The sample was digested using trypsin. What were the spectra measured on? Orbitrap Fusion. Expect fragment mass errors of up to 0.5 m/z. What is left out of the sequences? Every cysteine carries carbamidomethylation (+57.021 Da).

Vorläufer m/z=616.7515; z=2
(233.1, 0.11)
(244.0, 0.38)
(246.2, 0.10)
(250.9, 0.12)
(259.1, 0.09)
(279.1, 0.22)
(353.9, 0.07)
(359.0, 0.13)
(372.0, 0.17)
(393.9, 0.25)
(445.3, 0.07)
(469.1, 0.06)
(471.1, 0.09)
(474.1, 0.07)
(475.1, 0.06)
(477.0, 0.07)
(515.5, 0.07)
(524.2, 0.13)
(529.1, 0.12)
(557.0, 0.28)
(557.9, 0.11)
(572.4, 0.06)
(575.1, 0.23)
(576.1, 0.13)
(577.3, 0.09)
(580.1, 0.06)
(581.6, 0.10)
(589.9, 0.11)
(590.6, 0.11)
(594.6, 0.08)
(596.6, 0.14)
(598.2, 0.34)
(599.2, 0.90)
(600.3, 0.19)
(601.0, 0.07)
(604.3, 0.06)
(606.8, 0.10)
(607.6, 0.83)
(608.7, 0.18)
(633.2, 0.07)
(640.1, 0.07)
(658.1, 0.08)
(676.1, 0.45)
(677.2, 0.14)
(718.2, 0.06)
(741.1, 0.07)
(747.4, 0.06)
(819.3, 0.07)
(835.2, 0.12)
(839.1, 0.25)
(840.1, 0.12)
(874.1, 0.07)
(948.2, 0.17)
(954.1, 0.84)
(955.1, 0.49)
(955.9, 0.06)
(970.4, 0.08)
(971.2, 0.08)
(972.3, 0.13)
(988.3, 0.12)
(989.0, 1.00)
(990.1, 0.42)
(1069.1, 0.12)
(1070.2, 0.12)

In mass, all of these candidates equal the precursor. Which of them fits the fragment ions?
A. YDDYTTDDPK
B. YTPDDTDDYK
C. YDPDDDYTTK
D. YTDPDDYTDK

Which one? A, YDDYTTDDPK. For the b and y ions, the match counts are 14 for A, 2 for B, 4 for C and 3 for D.

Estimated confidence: 99%
Ion assignments:
244.0: y2
359.0: y3
474.1: y4
575.1: y5
676.1: y6
839.1: y7
954.1: y8
1069.1: y9
393.9: b3
557.0: b4
874.1: b7
989.0: b8
640.1: b5-H2O
741.1: b6-H2O
250.9: a2
529.1: a4
607.6: p-H2O++
557.9: b4 13C
677.2: y6 13C
840.1: y7 13C
955.1: y8 13C
990.1: b8 13C